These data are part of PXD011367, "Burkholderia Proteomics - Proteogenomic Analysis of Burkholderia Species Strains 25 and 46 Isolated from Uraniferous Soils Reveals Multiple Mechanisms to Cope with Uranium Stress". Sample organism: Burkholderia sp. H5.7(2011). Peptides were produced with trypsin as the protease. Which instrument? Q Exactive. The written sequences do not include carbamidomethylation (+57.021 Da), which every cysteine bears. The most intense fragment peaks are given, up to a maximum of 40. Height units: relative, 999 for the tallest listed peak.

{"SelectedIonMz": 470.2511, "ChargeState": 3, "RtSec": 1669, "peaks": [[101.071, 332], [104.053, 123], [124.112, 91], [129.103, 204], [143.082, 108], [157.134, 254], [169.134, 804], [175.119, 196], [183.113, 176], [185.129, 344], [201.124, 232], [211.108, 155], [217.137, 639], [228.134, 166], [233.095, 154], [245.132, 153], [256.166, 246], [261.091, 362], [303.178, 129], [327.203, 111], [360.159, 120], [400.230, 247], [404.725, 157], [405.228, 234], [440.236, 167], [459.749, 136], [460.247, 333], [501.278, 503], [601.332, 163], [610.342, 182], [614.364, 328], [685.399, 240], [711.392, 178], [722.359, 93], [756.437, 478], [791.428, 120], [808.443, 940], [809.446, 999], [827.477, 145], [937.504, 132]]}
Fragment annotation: {"y1 +R": 175.119, "y2 +Q": 303.178, "y3 +H": 440.236, "y5 +GL": 610.342, "y6 +T": 711.392, "y7 +P": 808.443, "y7^2": 404.725, "b2 +IM": 245.132, "y8-H2O^2": 459.749, "a2": 217.137, "int MEV": 360.159, "imm Q": 101.071, "imm M": 104.053}
Top candidate: IMEVQPTGLHQR
Match confidence: 99%
Modified residues: none | Formula: C60H101N19O18S | Measured neutral mass: 1407.731 Da | Residues the ladder does not order: I1-M2, E3-Q5, G8-L9